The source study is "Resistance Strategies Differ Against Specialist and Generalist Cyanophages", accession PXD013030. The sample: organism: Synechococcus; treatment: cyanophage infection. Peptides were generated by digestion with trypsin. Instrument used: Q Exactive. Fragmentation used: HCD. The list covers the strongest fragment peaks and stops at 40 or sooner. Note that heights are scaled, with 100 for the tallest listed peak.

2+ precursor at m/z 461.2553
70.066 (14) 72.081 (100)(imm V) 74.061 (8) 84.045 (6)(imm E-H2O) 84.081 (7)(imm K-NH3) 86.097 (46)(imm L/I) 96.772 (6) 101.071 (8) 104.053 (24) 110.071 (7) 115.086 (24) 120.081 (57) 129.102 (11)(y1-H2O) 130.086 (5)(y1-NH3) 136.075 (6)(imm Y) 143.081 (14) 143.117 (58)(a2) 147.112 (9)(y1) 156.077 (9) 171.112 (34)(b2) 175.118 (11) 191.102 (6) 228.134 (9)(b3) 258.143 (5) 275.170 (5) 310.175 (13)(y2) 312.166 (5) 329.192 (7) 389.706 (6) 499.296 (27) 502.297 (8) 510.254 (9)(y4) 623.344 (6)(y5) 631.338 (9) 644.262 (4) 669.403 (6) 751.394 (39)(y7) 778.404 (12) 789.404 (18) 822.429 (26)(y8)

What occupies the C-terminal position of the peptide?
Lysine, written K.

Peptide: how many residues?
It has 9 residues.

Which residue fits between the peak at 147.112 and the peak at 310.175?
It works out to 163.063, which fits tyrosine (Y) (residue mass 163.063).

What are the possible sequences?
1) VAGAIAEYK (confident)

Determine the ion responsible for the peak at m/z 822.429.
The peak at m/z 822.429 is y8: the last 8 residues (AGAIAEYK), charge 1+.

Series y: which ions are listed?
y1, y2, y4, y5, y7 and y8.